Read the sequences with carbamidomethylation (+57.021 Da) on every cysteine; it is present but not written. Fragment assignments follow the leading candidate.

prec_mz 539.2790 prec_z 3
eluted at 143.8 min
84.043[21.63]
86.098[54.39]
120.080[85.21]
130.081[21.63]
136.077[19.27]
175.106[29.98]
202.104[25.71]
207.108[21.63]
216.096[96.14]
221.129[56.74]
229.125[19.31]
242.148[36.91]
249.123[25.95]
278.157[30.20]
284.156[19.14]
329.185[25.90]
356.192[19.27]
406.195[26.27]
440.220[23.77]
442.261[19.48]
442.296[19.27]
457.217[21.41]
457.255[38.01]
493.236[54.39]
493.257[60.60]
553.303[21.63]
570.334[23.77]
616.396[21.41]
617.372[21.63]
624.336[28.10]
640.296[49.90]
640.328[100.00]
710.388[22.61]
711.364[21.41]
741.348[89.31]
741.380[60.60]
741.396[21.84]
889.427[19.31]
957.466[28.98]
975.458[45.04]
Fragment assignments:
278.157: y2 +MK
493.236: y4 +SQ
640.328: y5 +F
741.348: y6 +T
975.458: y8 +SF
216.096: b2 +TN
329.185: b3 +L
457.255: b4 +Q
570.334: b5 +L
957.466: y8-H2O
440.220: b4-NH3
553.303: b5-NH3
624.336: b6-NH3
710.388: b7-H2O
711.364: b7-NH3
221.129: int FT-CO
242.148: int LQ
249.123: int FT
356.192: int NLQ
84.043: immonium Q-NH3
86.098: immonium L/I
120.080: immonium F
Call: TNLQLASFTFSQMK (prob. 0.99)
PTMs: none
Molecular formula: C72H114N18O22S
Theoretical neutral mass: 1614.8076 Da
Error: +4.7 ppm
Matched intensity: 66%
Cleavages seen: 9 of 13
Precursor neutral mass: 1614.815 Da

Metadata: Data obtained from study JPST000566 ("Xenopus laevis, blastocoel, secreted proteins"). The sample analysed here came from Xenopus laevis. Proteome analysis of blastocoel fluid from Xenopus laevis embryos to identify secreted proteins, using sensitive nanoLC-MS/MS with miniaturized spray columns. Enzyme: trypsin.